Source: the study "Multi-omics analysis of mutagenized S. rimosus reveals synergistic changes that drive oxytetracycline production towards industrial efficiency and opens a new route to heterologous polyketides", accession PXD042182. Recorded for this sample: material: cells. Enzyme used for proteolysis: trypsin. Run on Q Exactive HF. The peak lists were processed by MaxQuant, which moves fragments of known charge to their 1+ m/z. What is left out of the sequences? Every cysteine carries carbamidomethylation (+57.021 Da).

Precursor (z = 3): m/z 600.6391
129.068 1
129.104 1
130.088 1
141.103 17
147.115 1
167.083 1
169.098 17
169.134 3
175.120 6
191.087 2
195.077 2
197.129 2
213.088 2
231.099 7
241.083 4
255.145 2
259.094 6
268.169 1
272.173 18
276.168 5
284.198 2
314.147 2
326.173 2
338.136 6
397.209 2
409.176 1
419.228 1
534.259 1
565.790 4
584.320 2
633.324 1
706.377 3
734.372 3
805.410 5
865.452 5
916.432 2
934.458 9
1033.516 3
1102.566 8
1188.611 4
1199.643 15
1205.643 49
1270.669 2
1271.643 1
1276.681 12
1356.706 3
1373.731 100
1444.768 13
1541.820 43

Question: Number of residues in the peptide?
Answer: Length: 17 residues.

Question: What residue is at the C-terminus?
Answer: Arginine (R).

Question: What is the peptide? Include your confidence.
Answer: EEPAPAPSRPAPQAEPR, probability 99%

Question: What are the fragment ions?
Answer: 141.103 int(PA-CO) | 169.098 int(PA) | 175.120 y1 | 231.099 a2 | 241.083 b2-H2O | 255.145 y2-NH3 | 259.094 b2 | 272.173 y2 | 338.136 b3-H2O | 409.176 b4-H2O | 865.452 y8 | 1188.611 y11-NH3 | 1205.643 y11 | 1276.681 y12 | 1356.706 y13-NH3 | 1373.731 y13 | 1444.768 y14 | 1541.820 y15

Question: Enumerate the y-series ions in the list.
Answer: y1, y2, y8, y11, y12, y13, y14 and y15.

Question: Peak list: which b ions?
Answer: b2.

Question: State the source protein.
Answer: Cell division protein FtsZ (ftsZ, A0ABY3Z883), residues 334 to 350.

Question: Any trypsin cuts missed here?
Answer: No.